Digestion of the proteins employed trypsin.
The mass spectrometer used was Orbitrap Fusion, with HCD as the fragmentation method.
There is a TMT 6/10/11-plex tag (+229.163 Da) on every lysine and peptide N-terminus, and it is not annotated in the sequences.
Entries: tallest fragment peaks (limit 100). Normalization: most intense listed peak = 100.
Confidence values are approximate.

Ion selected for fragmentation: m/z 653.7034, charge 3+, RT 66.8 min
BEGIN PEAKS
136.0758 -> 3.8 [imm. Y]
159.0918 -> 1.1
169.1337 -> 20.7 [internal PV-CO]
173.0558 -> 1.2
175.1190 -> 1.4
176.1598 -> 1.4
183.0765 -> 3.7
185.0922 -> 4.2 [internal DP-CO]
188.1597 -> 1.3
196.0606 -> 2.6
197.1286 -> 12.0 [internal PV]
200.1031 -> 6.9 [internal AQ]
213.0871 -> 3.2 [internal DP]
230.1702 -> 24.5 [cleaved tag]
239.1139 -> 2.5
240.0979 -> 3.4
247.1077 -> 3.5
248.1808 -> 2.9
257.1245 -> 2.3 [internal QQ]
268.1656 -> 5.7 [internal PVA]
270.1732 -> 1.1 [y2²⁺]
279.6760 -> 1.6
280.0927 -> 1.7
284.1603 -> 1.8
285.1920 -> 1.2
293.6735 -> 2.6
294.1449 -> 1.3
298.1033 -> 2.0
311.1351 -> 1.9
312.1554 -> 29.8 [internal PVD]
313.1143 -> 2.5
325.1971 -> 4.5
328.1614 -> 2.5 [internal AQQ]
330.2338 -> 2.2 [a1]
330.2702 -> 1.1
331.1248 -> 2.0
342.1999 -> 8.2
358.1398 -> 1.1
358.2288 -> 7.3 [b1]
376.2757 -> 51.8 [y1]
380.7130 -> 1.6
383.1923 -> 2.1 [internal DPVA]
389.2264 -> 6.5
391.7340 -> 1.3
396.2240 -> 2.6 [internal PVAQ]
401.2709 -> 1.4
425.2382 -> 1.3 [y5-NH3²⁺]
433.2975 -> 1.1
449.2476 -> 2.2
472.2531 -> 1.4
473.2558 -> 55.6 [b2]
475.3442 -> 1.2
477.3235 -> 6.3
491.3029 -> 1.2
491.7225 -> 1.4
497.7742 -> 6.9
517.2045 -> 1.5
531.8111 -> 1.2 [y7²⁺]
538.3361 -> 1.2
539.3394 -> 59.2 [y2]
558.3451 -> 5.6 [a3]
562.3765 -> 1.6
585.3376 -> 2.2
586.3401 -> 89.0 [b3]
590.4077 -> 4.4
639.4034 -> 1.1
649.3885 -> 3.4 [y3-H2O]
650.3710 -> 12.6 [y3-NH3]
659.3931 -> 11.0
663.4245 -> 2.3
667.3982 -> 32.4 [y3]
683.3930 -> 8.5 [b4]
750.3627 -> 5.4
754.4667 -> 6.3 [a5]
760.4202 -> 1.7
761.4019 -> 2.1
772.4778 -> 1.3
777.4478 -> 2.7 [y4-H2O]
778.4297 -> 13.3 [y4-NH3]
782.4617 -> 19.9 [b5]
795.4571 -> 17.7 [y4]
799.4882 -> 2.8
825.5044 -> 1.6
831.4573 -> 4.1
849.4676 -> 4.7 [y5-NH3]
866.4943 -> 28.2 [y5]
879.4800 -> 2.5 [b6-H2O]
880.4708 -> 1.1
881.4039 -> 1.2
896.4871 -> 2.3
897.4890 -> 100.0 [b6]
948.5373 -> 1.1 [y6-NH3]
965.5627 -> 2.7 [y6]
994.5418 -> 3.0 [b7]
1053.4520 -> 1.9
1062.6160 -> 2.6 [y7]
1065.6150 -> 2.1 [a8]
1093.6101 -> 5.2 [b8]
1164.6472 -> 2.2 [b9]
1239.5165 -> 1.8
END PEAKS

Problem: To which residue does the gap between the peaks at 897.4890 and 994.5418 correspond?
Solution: Taking the difference yields 97.0528, in agreement with proline (P), residue mass 97.0528.

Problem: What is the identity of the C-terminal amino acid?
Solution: K (lysine).

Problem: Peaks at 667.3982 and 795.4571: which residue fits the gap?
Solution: Peak-to-peak difference 128.0589; matches glutamine (Q), residue mass 128.0586.

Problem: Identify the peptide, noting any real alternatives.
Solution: QDLPVDPVAQQYK - high

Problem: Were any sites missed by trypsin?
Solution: Missed cleavages: none.

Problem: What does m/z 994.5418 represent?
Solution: At m/z 994.5418 the ion is b7, which denotes the first 7 residues (QDLPVDP), charge 1+.

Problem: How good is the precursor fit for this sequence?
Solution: A theoretical m/z of 653.7032 puts the error at +0.3 ppm.